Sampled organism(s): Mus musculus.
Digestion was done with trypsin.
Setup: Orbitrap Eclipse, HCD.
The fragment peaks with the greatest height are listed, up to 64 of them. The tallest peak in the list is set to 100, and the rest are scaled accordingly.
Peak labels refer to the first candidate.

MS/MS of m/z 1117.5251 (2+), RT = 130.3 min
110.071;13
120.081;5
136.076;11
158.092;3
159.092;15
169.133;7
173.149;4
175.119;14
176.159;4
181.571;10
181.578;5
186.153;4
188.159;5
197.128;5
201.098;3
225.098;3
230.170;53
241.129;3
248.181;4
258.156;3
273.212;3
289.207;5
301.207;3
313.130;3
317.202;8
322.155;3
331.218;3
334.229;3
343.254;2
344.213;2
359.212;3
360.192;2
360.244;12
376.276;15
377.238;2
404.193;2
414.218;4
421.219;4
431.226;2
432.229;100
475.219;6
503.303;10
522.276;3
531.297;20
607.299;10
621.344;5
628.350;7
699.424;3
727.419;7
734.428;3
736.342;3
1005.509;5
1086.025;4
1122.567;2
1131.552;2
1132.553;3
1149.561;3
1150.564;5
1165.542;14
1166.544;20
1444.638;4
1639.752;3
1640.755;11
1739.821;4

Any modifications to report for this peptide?
Yes. What should be reported: a TMT 6/10/11-plex tag on the N-terminus and oxidation on M15.

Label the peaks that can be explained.
432.23,b2
230.17,intact tag
531.30,b3
159.09,W immonium
175.12,y1
1165.54,y9-CH4SO
136.08,Y immonium
607.30,y4-CH4SO
503.30,a3
317.20,b1
727.42,b5
628.35,b4
169.13,int VP-CO
475.22,int PVYD
1005.51,b7
197.13,int VP
1150.56,b9 iso1
289.21,a1
421.22,y3-CH4SO
414.22,b2-H2O
1149.56,b9
158.09,y1-NH3
1639.75,y13-CH4SO
699.42,a5
322.16,y2
1132.55,b9-H2O iso1
258.16,y2-CH4SO
736.34,y5-CH4SO
1131.55,b9-H2O
360.19,int PVY

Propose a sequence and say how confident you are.
[TMT6plex]-SDVPVYDGSWVEWYM[Oxidation]R
Probability correct: 99%

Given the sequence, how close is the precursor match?
m/z calculated: 1117.5249. Resulting error: +0.2 ppm.